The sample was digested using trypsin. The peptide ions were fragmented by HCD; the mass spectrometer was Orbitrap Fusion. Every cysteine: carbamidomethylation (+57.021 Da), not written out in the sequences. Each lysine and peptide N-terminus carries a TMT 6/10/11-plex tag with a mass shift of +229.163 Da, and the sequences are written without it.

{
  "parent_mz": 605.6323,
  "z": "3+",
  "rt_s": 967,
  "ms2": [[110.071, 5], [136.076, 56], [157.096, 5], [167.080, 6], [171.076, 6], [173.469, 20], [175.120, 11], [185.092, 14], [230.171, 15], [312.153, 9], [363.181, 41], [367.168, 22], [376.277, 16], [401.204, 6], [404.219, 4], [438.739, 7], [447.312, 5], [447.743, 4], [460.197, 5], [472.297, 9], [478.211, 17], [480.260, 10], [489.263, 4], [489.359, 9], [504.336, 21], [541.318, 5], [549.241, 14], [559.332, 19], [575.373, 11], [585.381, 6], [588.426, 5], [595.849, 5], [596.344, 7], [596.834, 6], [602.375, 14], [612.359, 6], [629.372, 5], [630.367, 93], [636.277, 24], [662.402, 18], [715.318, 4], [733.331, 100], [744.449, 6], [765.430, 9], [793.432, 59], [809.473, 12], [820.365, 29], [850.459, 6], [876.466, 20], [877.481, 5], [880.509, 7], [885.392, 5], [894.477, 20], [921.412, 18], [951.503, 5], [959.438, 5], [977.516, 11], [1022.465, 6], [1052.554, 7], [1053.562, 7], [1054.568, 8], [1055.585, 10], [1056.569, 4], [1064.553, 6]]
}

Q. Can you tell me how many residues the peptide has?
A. The peptide has 15 residues.

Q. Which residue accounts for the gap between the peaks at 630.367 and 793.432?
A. It works out to 163.065, which fits tyrosine (Y) (residue mass 163.063).

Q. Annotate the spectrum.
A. [(733.331, "y7"), (630.367, "b4"), (793.432, "b5"), (136.076, "imm(Y)"), (363.181, "y3"), (820.365, "y8"), (636.277, "y6"), (367.168, "y7++"), (894.477, "b6"), (876.466, "b6-H2O"), (559.332, "b3"), (921.412, "y9"), (478.211, "y4"), (230.171, "cleaved tag"), (549.241, "y5"), (185.092, "SP internal"), (602.375, "a4"), (175.120, "y1"), (977.516, "b7-H2O"), (472.297, "b2"), (612.359, "b4-H2O"), (1064.553, "b8-H2O"), (167.080, "SP-H2O internal"), (1022.465, "y10"), (541.318, "b3-H2O"), (157.096, "SP-CO internal"), (460.197, "y4-H2O"), (715.318, "y7-H2O")]

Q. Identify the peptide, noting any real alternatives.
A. LESAYTTSPSAN(deam)GMR (99%)

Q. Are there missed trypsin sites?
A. None.